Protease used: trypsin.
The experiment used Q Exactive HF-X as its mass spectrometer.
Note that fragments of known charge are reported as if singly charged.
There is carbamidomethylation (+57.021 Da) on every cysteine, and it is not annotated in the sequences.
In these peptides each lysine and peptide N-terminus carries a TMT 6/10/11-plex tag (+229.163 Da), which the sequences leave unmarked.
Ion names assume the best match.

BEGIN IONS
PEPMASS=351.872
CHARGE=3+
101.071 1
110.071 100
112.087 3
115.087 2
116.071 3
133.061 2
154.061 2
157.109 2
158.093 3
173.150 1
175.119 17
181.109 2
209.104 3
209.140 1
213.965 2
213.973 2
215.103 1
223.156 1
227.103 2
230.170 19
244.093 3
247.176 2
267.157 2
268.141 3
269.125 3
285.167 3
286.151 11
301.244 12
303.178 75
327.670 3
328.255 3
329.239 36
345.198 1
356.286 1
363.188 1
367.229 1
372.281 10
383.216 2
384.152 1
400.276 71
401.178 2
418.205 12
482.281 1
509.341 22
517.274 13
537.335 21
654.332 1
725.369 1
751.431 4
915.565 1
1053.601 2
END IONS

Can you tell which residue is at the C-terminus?
The residue is arginine (R).

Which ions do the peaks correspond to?
175.119 (y1 +R), 303.178 (y2 +Q), 418.205 (y3 +D), 517.274 (y4 +V), 654.332 (y5 +H), 327.670 (y5++), 725.369 (y6 +A), 363.188 (y6++), 329.239 (b1 +V), 400.276 (b2 +A), 537.335 (b3 +H), 751.431 (b5 +VD), 157.109 (y1-H2O), 158.093 (y1-NH3), 285.167 (y2-H2O), 286.151 (y2-NH3), 401.178 (y3-NH3), 301.244 (a1), 372.281 (a2), 509.341 (a3), 1053.601 (precursor), 181.109 (internal-AH-CO), 209.104 (internal-AH), 215.103 (internal-VD), 244.093 (internal-DQ), 101.071 (Q immonium), 110.071 (H immonium), 112.087 (R-NH3 immonium), 230.170 (whole tag)

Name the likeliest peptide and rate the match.
VAHVDQR
Conf.: 0.99
Other possibilities: nothing close

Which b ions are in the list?
b1, b2, b3 and b5.